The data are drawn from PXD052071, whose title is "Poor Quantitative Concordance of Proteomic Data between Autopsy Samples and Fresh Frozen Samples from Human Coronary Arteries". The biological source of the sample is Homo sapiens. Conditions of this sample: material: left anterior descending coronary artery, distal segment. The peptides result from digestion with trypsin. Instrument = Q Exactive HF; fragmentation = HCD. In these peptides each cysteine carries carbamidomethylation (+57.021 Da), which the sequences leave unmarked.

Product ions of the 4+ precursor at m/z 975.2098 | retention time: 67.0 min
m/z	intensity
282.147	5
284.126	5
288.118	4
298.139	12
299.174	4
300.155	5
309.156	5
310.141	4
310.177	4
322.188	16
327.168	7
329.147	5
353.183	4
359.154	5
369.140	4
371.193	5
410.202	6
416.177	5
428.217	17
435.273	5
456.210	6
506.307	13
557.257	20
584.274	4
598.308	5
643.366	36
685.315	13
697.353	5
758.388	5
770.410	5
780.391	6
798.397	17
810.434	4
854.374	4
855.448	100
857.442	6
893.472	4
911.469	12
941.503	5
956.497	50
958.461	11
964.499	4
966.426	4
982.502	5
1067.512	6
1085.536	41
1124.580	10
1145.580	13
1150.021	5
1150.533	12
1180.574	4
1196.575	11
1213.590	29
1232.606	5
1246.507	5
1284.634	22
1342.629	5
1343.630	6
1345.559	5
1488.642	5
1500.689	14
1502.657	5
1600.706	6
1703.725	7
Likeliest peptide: TPTQEQLLAAAMAAARGEDEDEVSEAQETPDHAIFR
Est. probability: 99%
Mods: none
Chemical formula: C163H257N47O62S
Theoretical neutral mass: 3896.8123 Da
Precursor mass error: -0.6 ppm
Cleavages seen: 20 of 35
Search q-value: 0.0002
Taxon: Homo sapiens
Observed mass: 3896.810 Da
Residues whose order the peaks leave open: T1-T3, M12-E22, S24-E25, F35-R36
Marked peaks: b3-H2O = 282.147; int(SEA) = 288.118; b3 = 300.155; int(PTQ-H2O) = 309.156; y2 = 322.188; int(PTQ) = 327.168; int(EAQ) = 329.147; int(TQE) = 359.154; y6-NH3++ = 371.193; b4-H2O = 410.202; int(SEAQ) = 416.177; b4 = 428.217; y3 = 435.273; int(PTQE) = 456.210; y4 = 506.307; b5 = 557.257; y10-H2O++ = 598.308; y5 = 643.366; b6 = 685.315; int(PTQEQL) = 697.353; y6 = 758.388; b7-H2O = 780.391; b7 = 798.397; y7 = 855.448; b8-H2O = 893.472; b8 = 911.469; y8 = 956.497; b9-H2O = 964.499; b9 = 982.502; y9-H2O = 1067.512; y9 = 1085.536; b11 = 1124.580; b22++ = 1150.021; b22++ M+1 = 1150.533; y10-NH3 = 1196.575; y10 = 1213.590; y11 = 1284.634; y13 = 1500.689